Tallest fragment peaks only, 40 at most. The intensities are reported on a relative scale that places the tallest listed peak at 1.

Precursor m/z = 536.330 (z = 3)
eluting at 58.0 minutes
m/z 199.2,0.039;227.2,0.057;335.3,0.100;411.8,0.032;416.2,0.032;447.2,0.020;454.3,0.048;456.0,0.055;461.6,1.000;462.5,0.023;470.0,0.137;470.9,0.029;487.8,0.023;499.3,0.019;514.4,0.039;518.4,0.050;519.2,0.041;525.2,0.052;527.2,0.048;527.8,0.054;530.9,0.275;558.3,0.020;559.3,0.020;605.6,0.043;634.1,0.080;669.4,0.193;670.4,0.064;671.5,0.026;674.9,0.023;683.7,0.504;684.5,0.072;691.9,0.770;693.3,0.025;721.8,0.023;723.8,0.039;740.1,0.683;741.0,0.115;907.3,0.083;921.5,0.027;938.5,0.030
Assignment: KIVLRDNVPNLRGL 99%
Calculated monoisotopic mass: 1605.9679 Da
Explained intensity: 38%
Backbone bonds with an ion: 6 of 13
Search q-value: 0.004
Assigned peaks:
m/z 199.2,0.039 ?;227.2,0.057 ?;335.3,0.100 y6++;411.8,0.032 ?;416.2,0.032 ?;447.2,0.020 ?;454.3,0.048 b4;456.0,0.055 ?;461.6,1.000 ?;462.5,0.023 ?;470.0,0.137 b8++;470.9,0.029 ?;487.8,0.023 ?;499.3,0.019 ?;514.4,0.039 ?;518.4,0.050 b9++;519.2,0.041 ?;525.2,0.052 ?;527.2,0.048 ?;527.8,0.054 ?;530.9,0.275 ?;558.3,0.020 ?;559.3,0.020 ?;605.6,0.043 ?;634.1,0.080 y11++;669.4,0.193 y6;670.4,0.064 y6 13C;671.5,0.026 ?;674.9,0.023 ?;683.7,0.504 y12++;684.5,0.072 ?;691.9,0.770 ?;693.3,0.025 ?;721.8,0.023 ?;723.8,0.039 ?;740.1,0.683 y13++;741.0,0.115 ?;907.3,0.083 ?;921.5,0.027 ?;938.5,0.030 b8

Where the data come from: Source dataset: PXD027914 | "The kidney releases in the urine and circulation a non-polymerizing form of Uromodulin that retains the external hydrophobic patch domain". The analysed material came from Homo sapiens. Sample details: method: Orbitrap Fusion Lumos, chymotrypsin digest, CID. The peptides come from proteins digested with chymotrypsin. For these spectra the fragmentation method was CID. The fragment scans are low resolution (about ±0.5 m/z).